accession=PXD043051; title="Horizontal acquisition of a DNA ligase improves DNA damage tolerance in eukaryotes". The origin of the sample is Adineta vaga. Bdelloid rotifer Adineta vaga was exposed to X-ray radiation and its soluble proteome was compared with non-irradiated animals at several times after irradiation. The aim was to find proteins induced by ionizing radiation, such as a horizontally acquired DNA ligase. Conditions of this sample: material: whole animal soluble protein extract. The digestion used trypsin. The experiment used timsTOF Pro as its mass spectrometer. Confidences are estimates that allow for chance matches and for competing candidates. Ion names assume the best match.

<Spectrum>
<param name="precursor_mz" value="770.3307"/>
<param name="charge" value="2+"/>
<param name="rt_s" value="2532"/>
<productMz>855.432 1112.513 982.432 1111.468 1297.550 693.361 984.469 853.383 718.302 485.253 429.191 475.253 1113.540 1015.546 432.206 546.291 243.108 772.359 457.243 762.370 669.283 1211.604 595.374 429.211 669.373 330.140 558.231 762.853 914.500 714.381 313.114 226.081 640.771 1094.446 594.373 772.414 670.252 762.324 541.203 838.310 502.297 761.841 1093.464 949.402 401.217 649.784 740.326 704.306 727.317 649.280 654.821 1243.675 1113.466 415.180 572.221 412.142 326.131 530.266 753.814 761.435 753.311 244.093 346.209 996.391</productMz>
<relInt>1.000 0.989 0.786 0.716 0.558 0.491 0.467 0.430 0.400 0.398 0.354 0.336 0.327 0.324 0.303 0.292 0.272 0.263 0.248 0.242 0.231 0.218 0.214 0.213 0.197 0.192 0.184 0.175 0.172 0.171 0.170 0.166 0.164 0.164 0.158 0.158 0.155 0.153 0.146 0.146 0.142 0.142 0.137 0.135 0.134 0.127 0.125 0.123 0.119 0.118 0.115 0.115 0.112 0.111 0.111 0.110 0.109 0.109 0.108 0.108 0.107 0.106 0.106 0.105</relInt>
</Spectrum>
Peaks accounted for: 226.081 is b2-NH3 | 243.108 is b2 | 346.209 is y3 | 429.191 is b3 | 457.243 is y4-H2O | 475.253 is y4 | 541.203 is b4-NH3 | 546.291 is y5 | 558.231 is b4 | 640.771 is y10-NH3^2 | 649.280 is y10^2 | 649.784 is y10^2+i | 670.252 is b5-NH3 | 693.361 is y6 | 704.306 is y11-H2O^2 | 853.383 is y7 | 982.432 is y8 | 1093.464 is y9-H2O | 1094.446 is y9-NH3 | 1111.468 is y9 | 1297.550 is y10
Suggested sequence: NQWEEC[Carbamidomethyl]FAEAQK, firm
Elemental formula: C66H94N18O23S
Matched intensity: 39%
Cleavages seen: 8 of 11
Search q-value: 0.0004
Precursor neutral mass: 1538.647 Da
Order taken from the database: N1-Q2, A10-K12
Looks chimeric with: HC[Carbamidomethyl]NLTTVPDDVLR, 2+, precursor 770.39. Ions: 412.142 is b3 | 502.297 is y4 | 714.381 is y6 | 727.317 is b6 | 914.500 is y8 | 1015.546 is y9